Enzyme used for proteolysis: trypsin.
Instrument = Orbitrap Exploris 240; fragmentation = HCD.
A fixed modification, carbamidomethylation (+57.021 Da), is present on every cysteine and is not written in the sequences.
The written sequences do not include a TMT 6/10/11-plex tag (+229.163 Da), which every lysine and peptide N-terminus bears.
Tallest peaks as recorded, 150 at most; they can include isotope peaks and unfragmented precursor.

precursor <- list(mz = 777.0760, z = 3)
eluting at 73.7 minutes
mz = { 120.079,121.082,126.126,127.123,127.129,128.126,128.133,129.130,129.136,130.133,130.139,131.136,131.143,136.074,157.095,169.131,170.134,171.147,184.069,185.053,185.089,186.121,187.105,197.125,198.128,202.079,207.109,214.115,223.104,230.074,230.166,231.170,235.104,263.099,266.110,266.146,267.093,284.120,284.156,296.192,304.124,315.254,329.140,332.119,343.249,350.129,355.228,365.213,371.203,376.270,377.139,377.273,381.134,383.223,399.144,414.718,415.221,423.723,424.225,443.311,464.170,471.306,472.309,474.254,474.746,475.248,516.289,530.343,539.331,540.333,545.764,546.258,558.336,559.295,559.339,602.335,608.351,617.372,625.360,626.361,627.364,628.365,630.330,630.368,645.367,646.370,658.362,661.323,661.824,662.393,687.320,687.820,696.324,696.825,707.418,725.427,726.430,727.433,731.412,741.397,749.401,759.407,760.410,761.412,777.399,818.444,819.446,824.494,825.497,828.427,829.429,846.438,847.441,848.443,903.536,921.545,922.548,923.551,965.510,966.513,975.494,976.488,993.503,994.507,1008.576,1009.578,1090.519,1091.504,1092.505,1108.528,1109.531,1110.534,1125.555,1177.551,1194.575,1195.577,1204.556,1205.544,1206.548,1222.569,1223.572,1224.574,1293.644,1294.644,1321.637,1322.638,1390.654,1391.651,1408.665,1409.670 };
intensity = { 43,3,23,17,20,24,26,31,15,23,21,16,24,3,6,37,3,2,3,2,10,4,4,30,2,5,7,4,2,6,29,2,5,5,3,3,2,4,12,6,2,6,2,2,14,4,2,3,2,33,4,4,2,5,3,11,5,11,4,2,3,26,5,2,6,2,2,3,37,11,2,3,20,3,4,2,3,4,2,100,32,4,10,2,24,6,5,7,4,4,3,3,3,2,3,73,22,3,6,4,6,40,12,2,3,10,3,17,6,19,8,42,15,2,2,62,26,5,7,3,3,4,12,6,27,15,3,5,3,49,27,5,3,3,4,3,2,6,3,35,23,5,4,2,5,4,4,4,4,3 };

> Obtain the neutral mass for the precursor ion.
Neutral mass = 3 × (m/z − 1.00728) = 2328.206 Da.

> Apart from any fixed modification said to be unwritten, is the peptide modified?
Negative.

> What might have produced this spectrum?
IQSSNSFDNVSPVVSYK (0.99)

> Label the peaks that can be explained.
120.08: imm. F | 121.08: imm. F isotope | 126.13: tag reporter | 127.12: tag reporter | 127.13: tag reporter | 128.13: tag reporter | 128.13: tag reporter | 129.13: tag reporter | 129.14: tag reporter | 130.13: tag reporter | 130.14: tag reporter | 131.14: tag reporter | 131.14: tag reporter | 136.07: imm. Y | 157.10: int SP-CO | 169.13: int PV-CO | 170.13: int PV-CO isotope | 184.07: int SN-H2O | 185.09: int SP | 186.12: int NV-CO | 187.11: int VS | 197.13: int PV | 198.13: int PV isotope | 202.08: int SN | 207.11: int SF-CO | 214.12: int NV | 230.07: int DN | 230.17: tag ion | 231.17: tag ion isotope | 235.10: int SF | 263.10: int FD | 266.15: int VSP-H2O | 284.16: int VSP | 296.19: int PVV | 315.25: a1 | 329.14: int DNV | 332.12: int SFD-H2O | 343.25: b1 | 350.13: int SFD | 376.27: y1 | 377.14: int FDN | 377.27: y1 isotope | 383.22: int VSPV | 443.31: a2 | 464.17: int NSFD | 471.31: b2 | 472.31: b2 isotope | 530.34: a3 | 539.33: y2 | 540.33: y2 isotope | 558.34: b3 | 559.34: b3 isotope | 602.34: y9-H2O^2 | 608.35: y3-H2O | 617.37: a4 | 626.36: y3 | 627.36: y3 isotope | 628.37: y3 2nd isotope | 645.37: b4 | 646.37: b4 isotope | 707.42: y4-H2O | 725.43: y4 | 726.43: y4 isotope | 727.43: y4 2nd isotope | 731.41: a5 | 741.40: b5-H2O | 759.41: b5 | 760.41: b5 isotope | 761.41: b5 2nd isotope | 818.44: a6 | 819.45: a6 isotope | 824.49: y5 | 825.50: y5 isotope | 828.43: b6-H2O | 829.43: b6-H2O isotope | 846.44: b6 | 847.44: b6 isotope | 848.44: b6 2nd isotope | 903.54: y6-H2O | 921.55: y6 | 922.55: y6 isotope | 923.55: y6 2nd isotope | 965.51: a7 | 966.51: a7 isotope | 975.49: b7-H2O | 993.50: b7 | 994.51: b7 isotope | 1008.58: y7 | 1009.58: y7 isotope | 1090.52: b8-H2O | 1091.50: b8-NH3 | 1092.51: b8-NH3 isotope | 1108.53: b8 | 1109.53: b8 isotope | 1110.53: b8 2nd isotope | 1194.58: a9 | 1195.58: a9 isotope | 1204.56: b9-H2O | 1205.54: b9-NH3 | 1206.55: b9-NH3 isotope | 1222.57: b9 | 1223.57: b9 isotope | 1224.57: b9 2nd isotope | 1293.64: a10 | 1294.64: a10 isotope | 1321.64: b10 | 1322.64: b10 isotope | 1390.65: b11-H2O | 1391.65: b11-H2O isotope | 1408.67: b11 | 1409.67: b11 isotope